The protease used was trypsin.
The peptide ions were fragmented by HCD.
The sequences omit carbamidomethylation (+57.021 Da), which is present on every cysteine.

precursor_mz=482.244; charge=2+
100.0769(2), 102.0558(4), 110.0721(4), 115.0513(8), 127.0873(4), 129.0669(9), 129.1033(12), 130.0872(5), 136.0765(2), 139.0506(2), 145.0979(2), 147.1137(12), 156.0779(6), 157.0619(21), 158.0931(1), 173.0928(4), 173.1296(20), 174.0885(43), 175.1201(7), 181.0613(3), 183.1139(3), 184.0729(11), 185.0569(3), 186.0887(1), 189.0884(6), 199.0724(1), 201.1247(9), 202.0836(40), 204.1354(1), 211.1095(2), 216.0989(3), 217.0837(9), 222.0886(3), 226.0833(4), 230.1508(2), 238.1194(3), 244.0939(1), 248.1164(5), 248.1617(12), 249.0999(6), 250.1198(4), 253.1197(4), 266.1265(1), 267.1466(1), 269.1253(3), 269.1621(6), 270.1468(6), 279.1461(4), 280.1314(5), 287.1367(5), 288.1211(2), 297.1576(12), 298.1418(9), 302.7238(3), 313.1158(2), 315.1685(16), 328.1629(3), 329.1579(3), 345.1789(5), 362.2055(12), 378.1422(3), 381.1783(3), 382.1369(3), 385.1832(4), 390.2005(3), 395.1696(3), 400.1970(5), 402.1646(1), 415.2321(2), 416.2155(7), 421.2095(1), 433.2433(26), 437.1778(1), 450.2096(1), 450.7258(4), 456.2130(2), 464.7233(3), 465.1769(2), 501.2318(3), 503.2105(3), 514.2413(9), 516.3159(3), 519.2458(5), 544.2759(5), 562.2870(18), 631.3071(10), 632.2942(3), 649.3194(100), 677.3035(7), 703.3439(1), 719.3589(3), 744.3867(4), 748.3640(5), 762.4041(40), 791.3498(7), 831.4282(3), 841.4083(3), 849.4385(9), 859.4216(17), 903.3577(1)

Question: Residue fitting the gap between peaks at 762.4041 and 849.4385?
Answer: Observed difference: 87.0344. Matching residue: serine (S). Residue mass: 87.0320.

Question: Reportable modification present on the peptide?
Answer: None to report.

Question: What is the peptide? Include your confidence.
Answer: NSLSEANTK
Posterior probability: 99%

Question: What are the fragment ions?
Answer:
ion	m/z
imm. E	102.0558
y1-H2O	129.1033
y1-NH3	130.0872
y1	147.1137
internal AN-CO	158.0931
internal SL-CO	173.1296
a2	174.0885
internal SL-H2O	183.1139
b2-H2O	184.0729
b2-NH3	185.0569
internal AN	186.0887
internal SE-CO	189.0884
internal SE-H2O	199.0724
internal SL	201.1247
b2	202.0836
internal NT	216.0989
internal SE	217.0837
y2-H2O	230.1508
y2	248.1617
internal ANT-H2O	269.1253
internal ANT	287.1367
internal SEA	288.1211
b3-H2O	297.1576
b3-NH3	298.1418
b3	315.1685
y3-NH3	345.1789
y3	362.2055
internal SEAN	402.1646
y4-H2O	415.2321
y4-NH3	416.2155
y4	433.2433
y5-H2O	544.2759
y5	562.2870
y6-H2O	631.3071
y6-NH3	632.2942
y6	649.3194
y7-H2O	744.3867
y7	762.4041
y8-H2O	831.4282
y8	849.4385

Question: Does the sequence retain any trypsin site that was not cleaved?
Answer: None.